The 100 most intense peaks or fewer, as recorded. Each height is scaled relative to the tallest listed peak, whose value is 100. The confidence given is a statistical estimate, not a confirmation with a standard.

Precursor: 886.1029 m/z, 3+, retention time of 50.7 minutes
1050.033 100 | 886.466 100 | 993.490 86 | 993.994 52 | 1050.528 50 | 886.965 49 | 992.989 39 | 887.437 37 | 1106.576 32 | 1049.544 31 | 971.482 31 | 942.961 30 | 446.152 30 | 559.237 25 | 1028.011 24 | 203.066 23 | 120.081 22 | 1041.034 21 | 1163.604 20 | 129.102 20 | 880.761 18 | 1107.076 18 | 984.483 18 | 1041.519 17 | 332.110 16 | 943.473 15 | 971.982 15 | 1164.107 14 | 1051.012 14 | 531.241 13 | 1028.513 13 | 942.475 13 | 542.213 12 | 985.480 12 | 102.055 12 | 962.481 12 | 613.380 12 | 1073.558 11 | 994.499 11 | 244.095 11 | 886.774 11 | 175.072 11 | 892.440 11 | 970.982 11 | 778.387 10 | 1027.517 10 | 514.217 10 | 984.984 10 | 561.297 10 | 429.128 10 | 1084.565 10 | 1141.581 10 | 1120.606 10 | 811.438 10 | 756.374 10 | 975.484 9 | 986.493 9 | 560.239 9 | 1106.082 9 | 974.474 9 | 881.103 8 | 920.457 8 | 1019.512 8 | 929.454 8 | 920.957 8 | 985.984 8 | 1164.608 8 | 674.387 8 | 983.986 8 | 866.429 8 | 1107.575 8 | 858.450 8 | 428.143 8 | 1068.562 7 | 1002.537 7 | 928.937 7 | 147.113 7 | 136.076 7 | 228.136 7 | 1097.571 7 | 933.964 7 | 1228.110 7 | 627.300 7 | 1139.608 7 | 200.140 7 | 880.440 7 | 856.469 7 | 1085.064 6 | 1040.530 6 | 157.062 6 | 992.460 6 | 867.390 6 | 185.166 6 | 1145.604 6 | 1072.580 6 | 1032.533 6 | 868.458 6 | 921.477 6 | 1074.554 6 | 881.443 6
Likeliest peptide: SDENLLTTLDTYLASGIHIGTQQK with a potassium ion in place of a proton (+37.956 Da); the site is not settled
Assignment confidence: 90%
Protein's organism: Methanococcus maripaludis
Interpreted peaks: immonium E (102.055); y(1)-18 (129.102); immonium Y (136.076); y(1) (147.113); a(2) (175.072); b(2) (203.066); b(3) (332.110); b(4)-18 (428.143); b(4)-17 (429.128); b(4) (446.152); a(5) (531.241); b(5)-17 (542.213); b(5) (559.237); b(5) M+1 (560.239); y(5) (561.297); y(6) (674.387); y(7) (811.438); p-17^3 (880.440); y(17)-17^2 (933.964); y(17)^2 (942.475); y(18)-18^2 (983.986); y(18)-17^2 (984.483); y(18)-17^2 M+1 (984.984); y(18)-17^2 M+2 (985.480); y(18)-17^2 M+3 (985.984); y(18)^2 (992.989); y(18)^2 M+1 (993.490); y(18)^2 M+2 (993.994); y(18)^2 M+3 (994.499); y(19)-18^2 (1040.530); y(19)-17^2 (1041.034); y(19)^2 (1049.544); y(10) (1068.562); y(20)-17^2 (1097.571); y(20)^2 (1106.082); y(11) (1139.608)

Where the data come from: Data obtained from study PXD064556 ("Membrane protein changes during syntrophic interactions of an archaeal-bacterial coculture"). Species in the dataset: Nitratidesulfovibrio vulgaris str. Hildenborough and Methanococcus maripaludis S2. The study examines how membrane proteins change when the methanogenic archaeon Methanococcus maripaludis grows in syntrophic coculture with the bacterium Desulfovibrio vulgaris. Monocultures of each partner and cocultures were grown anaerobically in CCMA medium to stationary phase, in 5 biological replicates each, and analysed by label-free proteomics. Recorded for this sample: treatment: monoculture; material: whole cells; medium: CCMA medium, anaerobic, 37 °C; time: stationary phase. Proteins were subjected to digestion with trypsin. Instrument = Orbitrap Exploris 480; fragmentation = HCD.